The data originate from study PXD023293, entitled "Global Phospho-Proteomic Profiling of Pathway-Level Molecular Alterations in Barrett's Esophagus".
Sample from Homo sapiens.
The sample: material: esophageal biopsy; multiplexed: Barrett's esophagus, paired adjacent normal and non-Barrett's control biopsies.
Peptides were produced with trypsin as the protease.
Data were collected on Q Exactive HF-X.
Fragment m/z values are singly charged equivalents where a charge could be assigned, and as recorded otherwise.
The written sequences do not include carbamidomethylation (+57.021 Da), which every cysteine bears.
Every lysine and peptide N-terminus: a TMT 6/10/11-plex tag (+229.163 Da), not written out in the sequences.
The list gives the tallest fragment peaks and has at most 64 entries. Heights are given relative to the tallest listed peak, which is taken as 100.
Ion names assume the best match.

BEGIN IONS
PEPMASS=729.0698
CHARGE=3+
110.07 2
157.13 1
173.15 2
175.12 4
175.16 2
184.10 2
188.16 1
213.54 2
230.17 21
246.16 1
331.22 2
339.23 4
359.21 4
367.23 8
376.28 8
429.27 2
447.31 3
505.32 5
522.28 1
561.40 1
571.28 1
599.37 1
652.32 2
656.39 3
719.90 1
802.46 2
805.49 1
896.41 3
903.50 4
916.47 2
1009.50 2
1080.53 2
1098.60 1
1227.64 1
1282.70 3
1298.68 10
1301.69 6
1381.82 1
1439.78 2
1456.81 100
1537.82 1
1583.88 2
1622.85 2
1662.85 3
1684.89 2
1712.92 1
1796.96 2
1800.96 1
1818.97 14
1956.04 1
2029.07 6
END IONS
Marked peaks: 175.12 y1 +R, 802.46 y7, 903.50 y8 +T, 1622.85 y12, 1818.97 y14 +PV, 367.23 b1 +H, 1282.70 b7, 1537.82 b10 +TPG, 1684.89 b11 +F, 1800.96 y14-H2O, 339.23 a1, 110.07 imm H, 230.17 intact tag
Candidates, best first:
1. HPVSCKDTPGFIVNR - 0.99
Modified residues: only the fixed ones
Elemental formula: C91[13C]8H159N25[15N]2O26S
Error: -0.2 ppm
Bond coverage: 7 of 14
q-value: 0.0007
Residues whose order the peaks leave open: P2-V3, S4-D7, P9-G10, I12-N14